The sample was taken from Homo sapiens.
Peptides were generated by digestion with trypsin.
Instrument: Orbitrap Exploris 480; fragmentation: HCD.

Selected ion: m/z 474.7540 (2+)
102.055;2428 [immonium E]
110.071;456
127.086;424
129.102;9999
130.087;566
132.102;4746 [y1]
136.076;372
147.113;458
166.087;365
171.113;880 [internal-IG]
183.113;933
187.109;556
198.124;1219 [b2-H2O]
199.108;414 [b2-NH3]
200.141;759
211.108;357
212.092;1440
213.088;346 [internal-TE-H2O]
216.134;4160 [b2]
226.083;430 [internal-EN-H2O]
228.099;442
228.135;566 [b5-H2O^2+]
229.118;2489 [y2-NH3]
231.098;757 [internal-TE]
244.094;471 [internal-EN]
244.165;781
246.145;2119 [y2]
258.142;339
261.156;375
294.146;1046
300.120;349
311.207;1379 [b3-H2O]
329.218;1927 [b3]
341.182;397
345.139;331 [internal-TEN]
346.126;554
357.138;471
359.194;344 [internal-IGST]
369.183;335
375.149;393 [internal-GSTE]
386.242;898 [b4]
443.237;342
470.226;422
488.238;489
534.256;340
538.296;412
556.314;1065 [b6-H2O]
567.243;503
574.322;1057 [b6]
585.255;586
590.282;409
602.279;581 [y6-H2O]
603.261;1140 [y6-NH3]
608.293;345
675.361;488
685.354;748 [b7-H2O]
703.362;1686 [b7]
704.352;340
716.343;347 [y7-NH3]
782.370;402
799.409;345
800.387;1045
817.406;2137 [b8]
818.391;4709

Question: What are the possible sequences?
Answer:
#1 SKIGSTENL (confidence 99%)

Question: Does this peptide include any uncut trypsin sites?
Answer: Missed cleavages: 1; C-terminal to K2.

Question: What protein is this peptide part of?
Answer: Microtubule-associated protein tau (MAPT, P10636), residues 575 to 583.

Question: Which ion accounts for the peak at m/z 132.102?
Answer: For m/z 132.102, the assignment is y1: the last residue (L), charge 1+.